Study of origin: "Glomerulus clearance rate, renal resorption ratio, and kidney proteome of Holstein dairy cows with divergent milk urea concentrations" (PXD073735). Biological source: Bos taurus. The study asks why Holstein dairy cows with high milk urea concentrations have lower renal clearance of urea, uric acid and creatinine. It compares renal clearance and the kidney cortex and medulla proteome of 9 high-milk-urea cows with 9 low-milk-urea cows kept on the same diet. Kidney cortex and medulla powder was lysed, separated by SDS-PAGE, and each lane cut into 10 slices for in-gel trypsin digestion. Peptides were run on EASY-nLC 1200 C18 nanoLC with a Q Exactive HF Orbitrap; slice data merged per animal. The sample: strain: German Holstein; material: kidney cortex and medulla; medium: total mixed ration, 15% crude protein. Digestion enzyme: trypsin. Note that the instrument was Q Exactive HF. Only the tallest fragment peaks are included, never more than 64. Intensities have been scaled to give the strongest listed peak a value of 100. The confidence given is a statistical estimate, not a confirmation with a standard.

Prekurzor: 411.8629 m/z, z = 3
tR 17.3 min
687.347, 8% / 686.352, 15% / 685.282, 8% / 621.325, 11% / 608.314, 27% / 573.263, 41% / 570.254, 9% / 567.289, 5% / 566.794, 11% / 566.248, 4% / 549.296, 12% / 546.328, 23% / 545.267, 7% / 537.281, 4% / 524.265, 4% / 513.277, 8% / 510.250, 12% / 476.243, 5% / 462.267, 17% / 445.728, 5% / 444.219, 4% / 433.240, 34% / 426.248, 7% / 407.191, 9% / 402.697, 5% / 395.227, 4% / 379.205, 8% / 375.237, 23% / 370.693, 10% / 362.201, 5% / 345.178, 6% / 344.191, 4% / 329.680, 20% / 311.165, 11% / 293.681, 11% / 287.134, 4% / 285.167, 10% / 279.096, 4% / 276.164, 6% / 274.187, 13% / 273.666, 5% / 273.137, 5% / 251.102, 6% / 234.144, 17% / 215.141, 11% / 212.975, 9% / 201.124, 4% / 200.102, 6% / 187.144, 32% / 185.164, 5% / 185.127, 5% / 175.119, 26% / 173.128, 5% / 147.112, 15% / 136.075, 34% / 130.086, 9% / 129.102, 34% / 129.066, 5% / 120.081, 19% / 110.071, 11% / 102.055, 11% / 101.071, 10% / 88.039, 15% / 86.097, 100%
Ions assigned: y1 +R at 175.119 | y2 +V at 274.187 | y3 +T at 375.237 | y4 +S at 462.267 | y5 +S at 549.296 | b3 +KYD at 407.191 | b4 +Y at 570.254 | b5 +D at 685.282 | D immonium at 88.039 | Y immonium at 136.075
First choice: KYDYDSSTVR (secure, 99%)
Mods: none
Theoretical neutral mass: 1232.5673 Da
Precursor mass error: -0.4 ppm
Bond coverage: 7 of 9
Source protein: Protein Niban 2 (NIBAN2, A0AAA9RW37)
Location: 619-628
Protein's organism: Bos taurus
Precursor neutral mass: 1232.567 Da
Probably mixed in: ASREEILAQSK, 3+, precursor 411.23. Ions: y1 at 147.112 | y2 at 234.144 | y3 at 362.201 | y4 at 433.240 | b4 at 444.219 | y5 at 546.328 | b5 at 573.263